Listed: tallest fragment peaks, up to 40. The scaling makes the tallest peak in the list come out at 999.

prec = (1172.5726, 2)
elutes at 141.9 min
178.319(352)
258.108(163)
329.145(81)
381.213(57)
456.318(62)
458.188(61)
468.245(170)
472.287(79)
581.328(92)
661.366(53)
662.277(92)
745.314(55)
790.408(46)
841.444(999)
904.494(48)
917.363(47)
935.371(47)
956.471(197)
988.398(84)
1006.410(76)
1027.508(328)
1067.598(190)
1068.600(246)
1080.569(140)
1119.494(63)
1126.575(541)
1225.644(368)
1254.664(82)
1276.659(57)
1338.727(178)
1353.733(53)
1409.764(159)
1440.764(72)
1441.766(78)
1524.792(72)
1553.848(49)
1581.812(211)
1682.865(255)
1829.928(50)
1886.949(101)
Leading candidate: AADAEGFTGDALVVADPYLSYAK
Confidence: almost certain
PTMs: none
Calculated monoisotopic mass: 2343.1271 Da
Mass error: +1.5 ppm
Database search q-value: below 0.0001
Precursor neutral mass: 2343.131 Da
Stretches of unproven order: A1-D3, P17-Y18, Y21-K23
Identified fragments: b3 258.108; b4 329.145; y3 381.213; b5 458.188; y4 468.245; y5 581.328; b7 662.277; b8-H2O 745.314; y7 841.444; b10-H2O 917.363; b10 935.371; y8 956.471; b11-H2O 988.398; b11 1006.410; y9 1027.508; b12 1119.494; y10 1126.575; y11 1225.644; y12 1338.727; y13 1409.764; y14 1524.792; y15 1581.812; y16 1682.865; y17 1829.928; y18 1886.949

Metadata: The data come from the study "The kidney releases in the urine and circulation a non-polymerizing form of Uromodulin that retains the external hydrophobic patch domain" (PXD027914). Recorded for this sample: organism: Homo sapiens; method: Orbitrap Fusion Lumos, trypsin digest, EThcD. Proteolytic enzyme: trypsin. Fragmentation method: HCD.